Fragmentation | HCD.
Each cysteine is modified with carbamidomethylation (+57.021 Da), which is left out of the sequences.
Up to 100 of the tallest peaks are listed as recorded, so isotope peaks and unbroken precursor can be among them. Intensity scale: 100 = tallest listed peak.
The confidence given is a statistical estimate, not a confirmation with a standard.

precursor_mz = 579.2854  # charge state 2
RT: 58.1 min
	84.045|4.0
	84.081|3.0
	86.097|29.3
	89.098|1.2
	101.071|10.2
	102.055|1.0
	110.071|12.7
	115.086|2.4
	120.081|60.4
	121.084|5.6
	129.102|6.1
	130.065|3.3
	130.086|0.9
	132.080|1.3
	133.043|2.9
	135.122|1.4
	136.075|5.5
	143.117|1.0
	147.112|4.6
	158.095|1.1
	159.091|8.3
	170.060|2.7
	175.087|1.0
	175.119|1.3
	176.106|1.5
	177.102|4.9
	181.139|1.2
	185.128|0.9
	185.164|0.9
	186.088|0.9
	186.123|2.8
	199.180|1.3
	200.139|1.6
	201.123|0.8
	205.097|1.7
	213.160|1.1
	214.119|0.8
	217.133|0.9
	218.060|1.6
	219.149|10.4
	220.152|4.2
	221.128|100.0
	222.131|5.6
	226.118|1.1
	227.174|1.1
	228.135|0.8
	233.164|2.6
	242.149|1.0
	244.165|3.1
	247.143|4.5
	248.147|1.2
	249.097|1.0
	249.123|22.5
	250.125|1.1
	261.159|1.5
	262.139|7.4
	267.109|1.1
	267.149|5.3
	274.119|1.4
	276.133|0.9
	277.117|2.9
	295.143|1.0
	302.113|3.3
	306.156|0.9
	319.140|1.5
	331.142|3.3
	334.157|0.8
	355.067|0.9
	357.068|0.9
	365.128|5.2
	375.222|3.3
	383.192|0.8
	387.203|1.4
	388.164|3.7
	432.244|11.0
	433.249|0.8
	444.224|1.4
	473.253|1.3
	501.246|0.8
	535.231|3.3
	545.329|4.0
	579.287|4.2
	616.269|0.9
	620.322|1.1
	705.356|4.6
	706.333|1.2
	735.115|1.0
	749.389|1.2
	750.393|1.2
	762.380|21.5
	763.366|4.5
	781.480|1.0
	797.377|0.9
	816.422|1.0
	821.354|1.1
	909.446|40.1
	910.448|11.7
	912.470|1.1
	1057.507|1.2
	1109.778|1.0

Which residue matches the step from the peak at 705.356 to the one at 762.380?
The interval measures 57.024 and matches glycine (G), residue mass 57.021.

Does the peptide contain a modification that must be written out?
None to report.

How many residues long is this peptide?
A total of 10 residues.

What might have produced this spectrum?
TFFGCIGIDK
ID confidence: 0.99

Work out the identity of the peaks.
147.112 y1+, 262.139 y2+, 375.222 y3+, 432.244 y4+, 545.329 y5+, 705.356 y6+, 762.380 y7+, 909.446 y8+, 249.123 b2+, 129.102 y1-H2O+, 130.086 y1-NH3+, 221.128 a2+, 579.287 p++, 177.102 internal-FG-CO, 205.097 internal-FG, 218.060 internal-GC, 267.149 internal-FF-CO, 274.119 internal-CI, 295.143 internal-FF, 331.142 internal-GCI, 365.128 internal-FGC, 388.164 internal-GCIG, 444.224 internal-CIGI, 84.081 immonium K-NH3, 86.097 immonium L/I, 120.081 immonium F, 133.043 immonium C(cam), 121.084 immonium F isotope, 222.131 a2+ isotope, 250.125 b2+ isotope, 433.249 y4+ isotope, 910.448 y8+ isotope

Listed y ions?
y1, y2, y3, y4, y5, y6, y7 and y8.

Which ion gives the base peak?
m/z 221.128 = a2+; the first 2 residues (TF), charge 1+, minus CO.

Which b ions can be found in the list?
b2.